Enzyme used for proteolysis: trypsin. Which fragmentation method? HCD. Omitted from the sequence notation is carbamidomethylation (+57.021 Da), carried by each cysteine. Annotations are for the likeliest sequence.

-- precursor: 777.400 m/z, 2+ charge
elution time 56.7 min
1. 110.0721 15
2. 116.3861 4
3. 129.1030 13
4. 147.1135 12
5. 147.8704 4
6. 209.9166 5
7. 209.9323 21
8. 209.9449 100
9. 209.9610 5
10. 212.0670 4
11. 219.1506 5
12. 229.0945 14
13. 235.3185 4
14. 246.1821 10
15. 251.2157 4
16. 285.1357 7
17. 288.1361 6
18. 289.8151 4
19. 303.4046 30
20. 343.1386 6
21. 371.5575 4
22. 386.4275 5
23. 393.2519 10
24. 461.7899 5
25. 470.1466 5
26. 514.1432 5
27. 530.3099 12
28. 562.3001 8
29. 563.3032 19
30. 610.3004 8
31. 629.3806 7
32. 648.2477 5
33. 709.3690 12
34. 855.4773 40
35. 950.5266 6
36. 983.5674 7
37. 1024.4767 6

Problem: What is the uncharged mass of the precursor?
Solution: 1552.785 Da; that is (m/z − 1.00728) times 2.

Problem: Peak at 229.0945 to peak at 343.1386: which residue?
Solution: The match is asparagine (N): gap 114.0441, residue mass 114.0429.

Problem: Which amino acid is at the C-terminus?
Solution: Lysine, written K.

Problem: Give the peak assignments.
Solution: y1 at 147.1135; y2 at 246.1821; y3 at 393.2519; y4 at 530.3099; y5 at 629.3806; y7 at 855.4773; y8 at 983.5674; b2 at 229.0945; b3 at 343.1386; b9 at 1024.4767; y1-H2O at 129.1030; b2-NH3 at 212.0670; internal-PEVHF at 610.3004; internal-PEVHFV at 709.3690; imm. H at 110.0721

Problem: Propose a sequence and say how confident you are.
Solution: NNNNNKPEVHFVK
Probability correct: 99%
Runners-up: none